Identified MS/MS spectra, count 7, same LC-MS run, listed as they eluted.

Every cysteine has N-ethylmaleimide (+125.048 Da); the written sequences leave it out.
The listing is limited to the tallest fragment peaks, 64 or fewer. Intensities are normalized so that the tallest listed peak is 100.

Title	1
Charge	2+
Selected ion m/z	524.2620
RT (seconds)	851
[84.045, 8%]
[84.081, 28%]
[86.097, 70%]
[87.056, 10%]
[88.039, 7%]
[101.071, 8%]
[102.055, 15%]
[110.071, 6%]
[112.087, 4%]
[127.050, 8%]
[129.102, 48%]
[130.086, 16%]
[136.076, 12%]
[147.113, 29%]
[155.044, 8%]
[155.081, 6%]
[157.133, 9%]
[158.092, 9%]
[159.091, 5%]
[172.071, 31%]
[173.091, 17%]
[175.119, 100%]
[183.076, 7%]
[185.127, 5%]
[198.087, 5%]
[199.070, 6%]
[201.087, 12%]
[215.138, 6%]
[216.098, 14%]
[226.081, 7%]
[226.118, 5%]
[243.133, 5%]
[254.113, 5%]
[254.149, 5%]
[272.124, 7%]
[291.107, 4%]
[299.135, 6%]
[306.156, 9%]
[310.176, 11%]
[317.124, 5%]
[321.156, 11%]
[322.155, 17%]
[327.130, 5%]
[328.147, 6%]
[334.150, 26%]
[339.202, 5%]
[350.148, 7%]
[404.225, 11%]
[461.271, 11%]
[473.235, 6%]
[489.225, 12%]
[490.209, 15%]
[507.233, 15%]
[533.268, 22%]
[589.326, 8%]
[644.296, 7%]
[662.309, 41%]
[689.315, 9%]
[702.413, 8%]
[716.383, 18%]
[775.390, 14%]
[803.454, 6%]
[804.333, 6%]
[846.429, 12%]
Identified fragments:
m/z 175.119: y1 +R
m/z 404.225: y3 +TQ
m/z 533.268: y4 +E
m/z 662.309: y5 +E
m/z 775.390: y6 +L
m/z 846.429: y7 +A
m/z 201.087: b2 +EA
m/z 272.124: b3 +A
m/z 158.092: y1-NH3
m/z 644.296: y5-H2O
m/z 183.076: b2-H2O
m/z 254.113: b3-H2O
m/z 102.055: a1
m/z 173.091: a2
m/z 84.045: immonium E-H2O
m/z 86.097: immonium L/I
m/z 101.071: immonium Q
m/z 112.087: immonium R-NH3
Proposed sequence: EAALEETQR via the M+1 peak, probability 99%
Theoretical neutral mass: 1045.5040 Da
Residues the ladder does not order: E1-A2, T7-Q8

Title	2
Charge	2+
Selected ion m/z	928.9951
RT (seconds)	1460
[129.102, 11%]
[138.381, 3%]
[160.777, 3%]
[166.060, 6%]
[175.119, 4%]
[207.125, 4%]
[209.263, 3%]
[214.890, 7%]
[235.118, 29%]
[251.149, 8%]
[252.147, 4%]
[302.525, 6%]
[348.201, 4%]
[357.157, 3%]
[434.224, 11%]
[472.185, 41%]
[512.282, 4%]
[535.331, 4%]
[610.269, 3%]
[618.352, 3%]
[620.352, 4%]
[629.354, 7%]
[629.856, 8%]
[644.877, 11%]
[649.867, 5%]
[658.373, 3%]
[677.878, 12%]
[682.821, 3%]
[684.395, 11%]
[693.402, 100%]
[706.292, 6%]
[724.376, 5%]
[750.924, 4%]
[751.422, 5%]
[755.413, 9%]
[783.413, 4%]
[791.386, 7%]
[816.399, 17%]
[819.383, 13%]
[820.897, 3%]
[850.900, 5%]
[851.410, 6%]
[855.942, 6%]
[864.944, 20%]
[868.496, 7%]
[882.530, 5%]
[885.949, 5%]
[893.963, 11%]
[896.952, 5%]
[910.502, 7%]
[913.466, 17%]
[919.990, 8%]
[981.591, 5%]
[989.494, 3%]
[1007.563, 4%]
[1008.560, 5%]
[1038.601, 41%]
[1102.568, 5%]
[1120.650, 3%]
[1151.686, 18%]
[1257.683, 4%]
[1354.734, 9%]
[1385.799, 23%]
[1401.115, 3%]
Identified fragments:
m/z 434.224: y4
m/z 618.352: y5 +R(me2)
m/z 755.413: y6 +H
m/z 868.496: y7 +L
m/z 981.591: y8 +L
m/z 1038.601: y9 +G
m/z 1151.686: y10 +I
m/z 644.877: y11++ +H
m/z 1385.799: y12 +P
m/z 693.402: y12++
m/z 750.924: y13++ +D
m/z 864.944: y14++ +C
m/z 357.157: b2 +KC
m/z 472.185: b3 +D
m/z 706.292: b5 +PH
m/z 819.383: b6 +I
m/z 989.494: b8 +GL
m/z 1102.568: b9 +L
m/z 855.942: b14++
m/z 129.102: y1-H2O
m/z 684.395: y12-H2O++
m/z 791.386: a6
m/z 919.990: p-H2O++
m/z 207.125: int PH-CO
m/z 235.118: int PH
m/z 251.149: int HI
m/z 348.201: int PHI
m/z 751.422: y13++ iso1
Proposed sequence: KCDPHIGLLHR(me2)GTEK, probability 90%
Theoretical neutral mass: 1855.9727 Da
Precursor error: +1.6 ppm
Residues the ladder does not order: G12-E14

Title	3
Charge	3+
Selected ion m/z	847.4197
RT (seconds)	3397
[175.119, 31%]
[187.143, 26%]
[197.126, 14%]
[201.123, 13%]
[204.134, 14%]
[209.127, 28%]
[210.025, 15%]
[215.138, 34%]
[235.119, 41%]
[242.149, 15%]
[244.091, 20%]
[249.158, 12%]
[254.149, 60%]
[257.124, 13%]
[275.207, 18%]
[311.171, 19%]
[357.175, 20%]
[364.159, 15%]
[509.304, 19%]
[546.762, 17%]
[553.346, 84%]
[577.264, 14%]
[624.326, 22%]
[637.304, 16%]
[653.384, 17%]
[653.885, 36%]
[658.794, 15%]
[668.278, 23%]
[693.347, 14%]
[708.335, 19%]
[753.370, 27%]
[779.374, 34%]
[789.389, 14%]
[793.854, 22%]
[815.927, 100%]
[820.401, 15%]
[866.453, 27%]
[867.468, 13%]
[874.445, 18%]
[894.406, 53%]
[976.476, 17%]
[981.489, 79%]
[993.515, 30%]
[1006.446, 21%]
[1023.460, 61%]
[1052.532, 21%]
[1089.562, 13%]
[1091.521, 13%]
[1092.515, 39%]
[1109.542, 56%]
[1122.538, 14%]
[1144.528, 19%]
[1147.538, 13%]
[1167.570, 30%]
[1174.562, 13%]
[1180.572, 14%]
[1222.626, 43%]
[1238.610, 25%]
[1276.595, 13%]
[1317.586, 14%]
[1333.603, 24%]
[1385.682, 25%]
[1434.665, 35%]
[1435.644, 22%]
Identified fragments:
m/z 275.207: y2 +KK
m/z 509.304: y4 +AY
m/z 624.326: y5 +D
m/z 753.370: y6 +E
m/z 866.453: y7 +I
m/z 981.489: y8 +D
m/z 1109.542: y9 +Q
m/z 1222.626: y10 +L
m/z 1385.682: y11 +Y
m/z 693.347: y11++
m/z 789.389: y20+++
m/z 894.406: b8
m/z 577.264: b11++ +TSA
m/z 658.794: b12++ +Y
m/z 779.374: b14++ +LQ
m/z 1091.521: y9-H2O
m/z 1092.515: y9-NH3
m/z 546.762: y9-NH3++
m/z 1174.562: y20-H2O++
m/z 1006.446: b18-H2O++
m/z 357.175: int LQD
m/z 364.159: int PHE
Proposed sequence: GDPHEMKVTSAYLQDIEDAYKK via the M+2 peak, probability 90%
Theoretical neutral mass: 2537.2108 Da
Residues the ladder does not order: G1-D2, P3-V8, T9-A11, A19-Y20

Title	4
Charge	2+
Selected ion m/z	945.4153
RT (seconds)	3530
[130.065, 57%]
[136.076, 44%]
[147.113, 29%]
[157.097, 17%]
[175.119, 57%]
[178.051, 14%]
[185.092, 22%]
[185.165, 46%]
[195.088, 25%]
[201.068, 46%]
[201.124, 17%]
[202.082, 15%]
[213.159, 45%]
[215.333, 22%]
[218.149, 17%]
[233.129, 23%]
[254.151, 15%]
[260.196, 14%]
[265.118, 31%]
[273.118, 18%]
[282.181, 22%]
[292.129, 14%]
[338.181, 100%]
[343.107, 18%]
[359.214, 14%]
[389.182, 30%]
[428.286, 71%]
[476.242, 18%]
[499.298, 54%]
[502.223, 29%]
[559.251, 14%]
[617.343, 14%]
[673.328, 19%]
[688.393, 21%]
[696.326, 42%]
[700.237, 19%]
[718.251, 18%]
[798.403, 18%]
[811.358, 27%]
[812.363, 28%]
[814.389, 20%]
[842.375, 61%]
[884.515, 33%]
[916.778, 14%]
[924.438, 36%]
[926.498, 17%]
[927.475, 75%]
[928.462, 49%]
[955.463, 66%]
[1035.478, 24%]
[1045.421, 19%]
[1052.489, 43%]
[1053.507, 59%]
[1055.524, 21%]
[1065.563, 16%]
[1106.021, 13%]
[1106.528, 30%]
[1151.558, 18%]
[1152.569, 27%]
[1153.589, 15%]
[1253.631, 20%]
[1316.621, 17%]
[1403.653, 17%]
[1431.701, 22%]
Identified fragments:
m/z 175.119: y1 +R
m/z 338.181: y2 +Y
m/z 696.326: y6
m/z 811.358: y7 +D
m/z 924.438: y8 +L
m/z 1052.489: y9 +Q
m/z 1151.558: y10 +V
m/z 1035.478: y9-NH3
m/z 718.251: b5-H2O
m/z 265.118: a2
m/z 136.076: immonium Y
m/z 812.363: y7 iso1
m/z 1152.569: y10 iso1
Proposed sequence: EYCNTVQLDSGVDYR via the M+3 peak, probability 95% / EYCN(deam)TVQLDSGVDYR via the M+2 peak, probability 5%
Either deamidation, or the instrument picked a heavier isotope.
Theoretical neutral mass: 1885.8152 Da
Residues the ladder does not order: E1-T5, S10-D13

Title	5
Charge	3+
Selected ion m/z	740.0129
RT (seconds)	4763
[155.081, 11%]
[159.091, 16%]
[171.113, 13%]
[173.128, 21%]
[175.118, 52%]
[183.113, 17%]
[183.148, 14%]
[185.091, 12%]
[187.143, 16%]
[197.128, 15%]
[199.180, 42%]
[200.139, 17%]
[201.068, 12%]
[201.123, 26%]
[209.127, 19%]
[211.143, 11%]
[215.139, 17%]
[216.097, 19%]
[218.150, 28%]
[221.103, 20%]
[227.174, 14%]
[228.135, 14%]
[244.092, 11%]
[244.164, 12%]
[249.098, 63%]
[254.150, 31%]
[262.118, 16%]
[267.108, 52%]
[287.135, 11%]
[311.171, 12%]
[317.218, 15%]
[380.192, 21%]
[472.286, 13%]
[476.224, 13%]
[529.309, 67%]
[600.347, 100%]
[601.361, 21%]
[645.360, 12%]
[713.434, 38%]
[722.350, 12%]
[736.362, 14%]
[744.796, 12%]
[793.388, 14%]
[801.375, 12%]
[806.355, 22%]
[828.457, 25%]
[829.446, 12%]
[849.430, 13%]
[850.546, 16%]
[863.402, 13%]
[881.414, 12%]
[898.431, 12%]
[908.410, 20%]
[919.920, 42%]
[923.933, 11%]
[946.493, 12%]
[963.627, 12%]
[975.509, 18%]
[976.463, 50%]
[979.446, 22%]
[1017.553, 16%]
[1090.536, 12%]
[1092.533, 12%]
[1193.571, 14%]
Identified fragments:
m/z 175.118: y1 +R
m/z 472.286: y4 +PSI
m/z 529.309: y5 +G
m/z 600.347: y6 +A
m/z 713.434: y7 +I
m/z 828.457: y8 +D
m/z 806.355: y14++
m/z 919.920: y16++ +NL
m/z 976.463: y17++ +I
m/z 267.108: b2 +EH
m/z 380.192: b3 +I
m/z 228.135: y4-NH3++
m/z 249.098: b2-H2O
m/z 476.224: b4-H2O
m/z 744.796: b12-NH3++
m/z 155.081: int GP
m/z 171.113: int LG
m/z 173.128: int SI-CO
m/z 183.113: int SI-H2O
m/z 185.091: int PS
m/z 201.123: int SI
Proposed sequence: EHINLGCDVDFDIAGPSIR, carrying a sodium ion in place of a proton (+21.982 Da) at an undetermined site, probability 90%

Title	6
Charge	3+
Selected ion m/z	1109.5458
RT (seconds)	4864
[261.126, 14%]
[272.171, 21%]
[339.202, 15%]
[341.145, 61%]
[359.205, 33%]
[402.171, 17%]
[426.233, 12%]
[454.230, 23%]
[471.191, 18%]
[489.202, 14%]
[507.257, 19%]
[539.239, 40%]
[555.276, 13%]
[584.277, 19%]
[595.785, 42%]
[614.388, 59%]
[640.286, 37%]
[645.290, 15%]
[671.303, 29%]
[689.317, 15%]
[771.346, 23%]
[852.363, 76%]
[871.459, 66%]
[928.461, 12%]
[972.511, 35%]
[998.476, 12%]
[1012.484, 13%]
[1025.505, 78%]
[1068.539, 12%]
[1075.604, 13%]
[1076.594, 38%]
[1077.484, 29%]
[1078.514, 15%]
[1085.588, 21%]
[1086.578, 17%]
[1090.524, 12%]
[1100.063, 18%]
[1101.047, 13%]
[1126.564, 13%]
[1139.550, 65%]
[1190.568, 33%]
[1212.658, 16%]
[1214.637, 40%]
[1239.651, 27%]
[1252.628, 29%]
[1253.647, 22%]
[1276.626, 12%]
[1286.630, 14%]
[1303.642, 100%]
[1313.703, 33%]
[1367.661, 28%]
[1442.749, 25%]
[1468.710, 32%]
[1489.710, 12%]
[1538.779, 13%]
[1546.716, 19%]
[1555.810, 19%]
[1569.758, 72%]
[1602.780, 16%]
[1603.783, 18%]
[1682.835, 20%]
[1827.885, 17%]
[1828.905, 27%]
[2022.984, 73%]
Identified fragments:
m/z 272.171: y2 +PR
m/z 359.205: y3 +S
m/z 928.461: y7
m/z 1025.505: y8 +P
m/z 1139.550: y9 +N
m/z 1252.628: y10 +I
m/z 1367.661: y11 +D
m/z 1468.710: y12 +T
m/z 1569.758: y13 +T
m/z 1682.835: y14 +I
m/z 2022.984: y17 +PDQ
m/z 1068.539: y18++ +I
m/z 640.286: b5
m/z 852.363: b7 +PD
m/z 1077.484: b9 +PQ
m/z 539.239: b9++
m/z 1190.568: b10 +L
m/z 595.785: b10++
m/z 1303.642: b11 +I
m/z 1126.564: b10-CH4SO
m/z 1239.651: b11-CH4SO
m/z 1286.630: b11-NH3
m/z 339.202: int PQL
m/z 341.145: int DPQ
m/z 454.230: int DPQL
m/z 471.191: int ECL
m/z 555.276: int PDQIT
Proposed sequence: M(ox)QHLNPDPQLIPDQITTDINPECLVSPR via the M+1 peak, probability 98%
Theoretical neutral mass: 3324.6119 Da
Residues the ladder does not order: M1-N5, P6-D7, P8-Q9, P12-Q14, E22-V25, P27-R28

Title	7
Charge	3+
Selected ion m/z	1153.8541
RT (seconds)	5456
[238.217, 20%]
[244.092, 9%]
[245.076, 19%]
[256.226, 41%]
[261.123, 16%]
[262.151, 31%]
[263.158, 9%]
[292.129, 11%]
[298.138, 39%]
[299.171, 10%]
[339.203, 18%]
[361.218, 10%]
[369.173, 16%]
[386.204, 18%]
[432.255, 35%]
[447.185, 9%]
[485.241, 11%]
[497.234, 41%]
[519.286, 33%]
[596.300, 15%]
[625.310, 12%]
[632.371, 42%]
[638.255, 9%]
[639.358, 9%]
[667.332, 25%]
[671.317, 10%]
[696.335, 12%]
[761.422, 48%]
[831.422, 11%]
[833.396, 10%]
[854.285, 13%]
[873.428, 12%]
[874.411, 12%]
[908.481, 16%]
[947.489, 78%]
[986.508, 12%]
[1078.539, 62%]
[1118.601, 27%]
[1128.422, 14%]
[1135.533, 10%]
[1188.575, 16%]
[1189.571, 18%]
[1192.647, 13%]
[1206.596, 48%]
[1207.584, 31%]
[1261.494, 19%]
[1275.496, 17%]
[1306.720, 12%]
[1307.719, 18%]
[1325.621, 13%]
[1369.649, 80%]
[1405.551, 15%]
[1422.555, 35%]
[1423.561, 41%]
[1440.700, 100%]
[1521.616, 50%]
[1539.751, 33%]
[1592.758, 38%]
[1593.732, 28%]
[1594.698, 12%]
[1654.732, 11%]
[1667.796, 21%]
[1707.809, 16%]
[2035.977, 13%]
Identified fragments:
m/z 262.151: y2 +SR
m/z 361.218: y3 +V
m/z 432.255: y4 +A
m/z 519.286: y5 +S
m/z 632.371: y6 +L
m/z 761.422: y7 +E
m/z 947.489: y8 +W
m/z 1078.539: y9 +M
m/z 1206.596: y10 +Q
m/z 1369.649: y11 +Y
m/z 1440.700: y12 +A
m/z 1539.751: y13 +V
m/z 1667.796: y14 +Q
m/z 2035.977: y18
m/z 1128.422: b11
m/z 1275.496: b12 +F
m/z 1422.555: b13 +F
m/z 1188.575: y10-H2O
m/z 1189.571: y10-NH3
m/z 854.285: b8-H2O
m/z 1405.551: b13-NH3
m/z 292.129: int YQ
m/z 298.138: int PEA
m/z 299.171: int AQV
m/z 369.173: int PEAA
m/z 497.234: int PEAAQ
m/z 596.300: int PEAAQV
m/z 1423.561: b13 iso1
Proposed sequence: LCGGDDDAAGQFFPEAAQVAYQMWELSAVSR via the M+2 peak, probability 99%
Theoretical neutral mass: 3456.5391 Da
Residues the ladder does not order: L1-Q11, P14-A17, S30-R31

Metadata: The material is from Rattus norvegicus. Study of how hyperglycemia affects heart sensitivity to ischemia-reperfusion. Isolated rat hearts were perfused ex vivo with normoglycemic or hyperglycemic Krebs-Henseleit buffer and submitted to ischemia-reperfusion, and cardiac mitochondria were analysed by label-free shotgun proteomics. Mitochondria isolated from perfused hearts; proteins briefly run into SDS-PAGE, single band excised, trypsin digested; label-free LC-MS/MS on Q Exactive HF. The sample: material: cardiac mitochondria; treatment: ex vivo ischemia-reperfusion; medium: hyperglycemic Krebs-Henseleit buffer. Enzyme used for proteolysis: trypsin. The measurements were made on Q Exactive HF.